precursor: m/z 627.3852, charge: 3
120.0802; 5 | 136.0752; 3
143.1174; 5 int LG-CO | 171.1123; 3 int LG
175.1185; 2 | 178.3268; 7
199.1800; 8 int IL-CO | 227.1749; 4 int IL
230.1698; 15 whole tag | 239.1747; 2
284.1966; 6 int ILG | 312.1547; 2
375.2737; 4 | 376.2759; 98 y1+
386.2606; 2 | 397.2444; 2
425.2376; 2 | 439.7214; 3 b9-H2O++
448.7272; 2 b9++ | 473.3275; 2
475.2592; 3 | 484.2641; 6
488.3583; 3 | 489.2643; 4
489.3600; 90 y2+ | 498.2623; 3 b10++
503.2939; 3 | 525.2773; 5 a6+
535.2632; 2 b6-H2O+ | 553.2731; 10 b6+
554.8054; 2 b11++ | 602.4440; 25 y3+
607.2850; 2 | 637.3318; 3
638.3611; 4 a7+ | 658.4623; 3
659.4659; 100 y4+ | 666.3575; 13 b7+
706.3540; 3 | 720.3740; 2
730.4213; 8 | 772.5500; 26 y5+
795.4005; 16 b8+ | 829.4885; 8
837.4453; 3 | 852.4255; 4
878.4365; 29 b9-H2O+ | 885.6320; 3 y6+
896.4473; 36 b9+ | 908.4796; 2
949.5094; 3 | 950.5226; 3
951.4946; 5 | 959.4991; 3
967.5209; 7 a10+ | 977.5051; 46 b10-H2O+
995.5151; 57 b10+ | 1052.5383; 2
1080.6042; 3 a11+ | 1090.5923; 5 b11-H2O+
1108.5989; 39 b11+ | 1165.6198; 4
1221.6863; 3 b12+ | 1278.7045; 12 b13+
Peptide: SALSGHLETVILGLLK(tmt) (prob. 99%)
Mods: a TMT 6/10/11-plex tag on K16; Monoisotopic mass: 1879.1345 Da; Error: -0.4 ppm; Matched intensity: 86%

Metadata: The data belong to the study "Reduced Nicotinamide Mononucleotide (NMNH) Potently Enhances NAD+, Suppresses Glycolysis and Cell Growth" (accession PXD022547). Origin (species): Homo sapiens. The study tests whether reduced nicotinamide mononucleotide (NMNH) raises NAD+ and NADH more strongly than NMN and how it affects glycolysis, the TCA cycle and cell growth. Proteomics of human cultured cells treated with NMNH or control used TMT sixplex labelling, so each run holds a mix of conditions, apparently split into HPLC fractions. Experimental condition: material: cultured cells. For digestion, trypsin was used. Peptides were fragmented with HCD and the spectra were recorded on Orbitrap Fusion Lumos.